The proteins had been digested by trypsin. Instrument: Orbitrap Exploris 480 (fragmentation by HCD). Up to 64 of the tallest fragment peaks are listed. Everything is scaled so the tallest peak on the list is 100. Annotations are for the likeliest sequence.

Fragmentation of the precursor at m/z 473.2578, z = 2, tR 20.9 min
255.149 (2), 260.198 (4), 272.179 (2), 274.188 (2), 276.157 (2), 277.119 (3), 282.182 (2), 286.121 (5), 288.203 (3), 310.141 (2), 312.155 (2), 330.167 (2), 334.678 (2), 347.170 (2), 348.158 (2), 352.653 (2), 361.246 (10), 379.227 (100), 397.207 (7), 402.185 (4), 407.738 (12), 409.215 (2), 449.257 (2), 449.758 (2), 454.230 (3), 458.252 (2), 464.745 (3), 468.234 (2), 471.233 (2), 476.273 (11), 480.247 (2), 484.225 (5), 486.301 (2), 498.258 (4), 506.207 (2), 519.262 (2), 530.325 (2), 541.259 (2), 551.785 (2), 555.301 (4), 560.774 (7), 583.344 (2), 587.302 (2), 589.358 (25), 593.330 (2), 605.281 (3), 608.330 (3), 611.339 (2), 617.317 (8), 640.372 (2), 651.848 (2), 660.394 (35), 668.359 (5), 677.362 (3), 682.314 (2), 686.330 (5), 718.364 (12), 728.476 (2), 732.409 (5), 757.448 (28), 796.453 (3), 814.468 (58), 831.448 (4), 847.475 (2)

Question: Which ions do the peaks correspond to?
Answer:
260.20,y2
361.25,y3
476.27,y4
589.36,y5
660.39,y6
757.45,y7
379.23,y7^2
814.47,y8
407.74,y8^2
286.12,b3
796.45,y8-H2O
464.75,p-NH3^2
282.18,internal PAL
312.16,internal LDT-H2O
330.17,internal LDT
397.21,internal PALD
498.26,internal PALDT
611.34,internal PALDTL

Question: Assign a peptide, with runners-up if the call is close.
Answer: MGPALDTLK
Confidence: 99%
Looks chimeric with: ILLVDDEK, 2+, precursor 472.77. Ions: y2 276.16, y4 506.21, y5 605.28, y6 718.36, y7 831.45